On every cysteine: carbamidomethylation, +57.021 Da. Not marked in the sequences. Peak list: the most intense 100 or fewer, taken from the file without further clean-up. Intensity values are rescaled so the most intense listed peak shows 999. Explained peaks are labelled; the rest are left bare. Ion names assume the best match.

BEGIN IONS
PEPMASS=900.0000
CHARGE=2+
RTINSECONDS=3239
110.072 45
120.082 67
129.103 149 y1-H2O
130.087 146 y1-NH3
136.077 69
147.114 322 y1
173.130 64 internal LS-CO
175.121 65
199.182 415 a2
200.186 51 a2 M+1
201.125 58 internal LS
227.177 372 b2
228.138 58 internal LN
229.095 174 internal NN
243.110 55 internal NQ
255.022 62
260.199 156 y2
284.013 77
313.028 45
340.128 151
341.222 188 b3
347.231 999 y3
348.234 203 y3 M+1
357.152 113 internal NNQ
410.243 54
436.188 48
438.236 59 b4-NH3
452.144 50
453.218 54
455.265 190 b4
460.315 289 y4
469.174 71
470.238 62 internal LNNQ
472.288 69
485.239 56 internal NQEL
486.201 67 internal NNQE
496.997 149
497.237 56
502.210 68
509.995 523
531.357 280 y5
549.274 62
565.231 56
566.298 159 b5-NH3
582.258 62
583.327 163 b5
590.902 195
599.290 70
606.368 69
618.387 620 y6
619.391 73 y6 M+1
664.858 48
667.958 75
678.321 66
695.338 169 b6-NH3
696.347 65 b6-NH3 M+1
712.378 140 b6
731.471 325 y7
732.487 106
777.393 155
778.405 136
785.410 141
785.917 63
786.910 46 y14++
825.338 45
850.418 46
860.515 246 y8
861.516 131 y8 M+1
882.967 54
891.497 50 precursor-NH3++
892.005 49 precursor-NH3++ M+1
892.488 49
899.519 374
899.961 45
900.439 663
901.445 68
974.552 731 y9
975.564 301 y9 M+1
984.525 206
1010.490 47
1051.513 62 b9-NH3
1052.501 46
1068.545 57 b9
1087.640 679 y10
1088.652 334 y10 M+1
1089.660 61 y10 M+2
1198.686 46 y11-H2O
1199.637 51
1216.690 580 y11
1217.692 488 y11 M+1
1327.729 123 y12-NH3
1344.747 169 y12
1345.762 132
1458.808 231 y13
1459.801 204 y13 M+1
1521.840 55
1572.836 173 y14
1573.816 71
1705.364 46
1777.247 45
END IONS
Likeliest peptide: LLNNQELNELSAISLK
Assignment confidence: 0.90
Elemental formula: C78H135N21O27
Error: +1.0 ppm
Explained intensity: 68%
Backbone bonds with an ion: 14 of 15
Precursor neutral mass: 1797.985 Da

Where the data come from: Taxon: Homo sapiens. Tandem mass spectra were obtained by HCD.